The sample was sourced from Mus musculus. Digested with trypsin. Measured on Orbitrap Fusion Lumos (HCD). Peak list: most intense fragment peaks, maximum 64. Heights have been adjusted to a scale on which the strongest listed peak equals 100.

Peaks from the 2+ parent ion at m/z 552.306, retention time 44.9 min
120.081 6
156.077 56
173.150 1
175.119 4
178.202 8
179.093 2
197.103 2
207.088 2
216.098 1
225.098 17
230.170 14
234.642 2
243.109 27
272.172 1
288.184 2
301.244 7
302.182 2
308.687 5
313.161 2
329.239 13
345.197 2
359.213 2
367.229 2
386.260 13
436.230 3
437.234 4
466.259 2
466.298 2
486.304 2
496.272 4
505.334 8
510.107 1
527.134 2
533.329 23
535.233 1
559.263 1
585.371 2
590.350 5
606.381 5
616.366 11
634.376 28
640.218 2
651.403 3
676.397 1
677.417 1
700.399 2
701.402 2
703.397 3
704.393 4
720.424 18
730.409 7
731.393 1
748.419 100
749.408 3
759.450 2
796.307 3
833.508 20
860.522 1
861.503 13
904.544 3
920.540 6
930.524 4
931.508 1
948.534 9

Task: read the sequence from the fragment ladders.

The precursor sits at m/z 552.306 with charge 2+, so the neutral mass is 1102.597 Da.

b ladder as read from the N-terminus, with a proton (1.007) as the base:
b1 329.239: +328.232 = V with the terminal +229.16
b2 386.260: +57.021 = G
b3 533.329: +147.069 = F
b4 634.376: +101.047 = T
b5 748.419: +114.043 = N
b6 861.503: +113.084 = L/I
b7 948.534: +87.031 = S
Last b ion to whole peptide (MH+, less water): 137.06 = H

Sequence matched: [TMT6plex]-VGFTNISH (theoretical mass 1102.597 Da). The masses do not tell L from I, so that choice is not read from the ladders.

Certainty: 99%
What each peak is: b5 (748.42); y1 (156.08); b4 (634.38); y2 (243.11); b3 (533.33); a6 (833.51); a5 (720.42); y2-H2O (225.10); whole tag (230.17); b2 (386.26); b6 (861.50); b1 (329.24); b4-H2O (616.37); b7 (948.53); a3 (505.33); b5-H2O (730.41); a1 (301.24); imm. F (120.08); a7 (920.54); a4 (606.38); b7-H2O (930.52); b5-NH3 (731.39); int TN (216.10); b7-NH3 (931.51)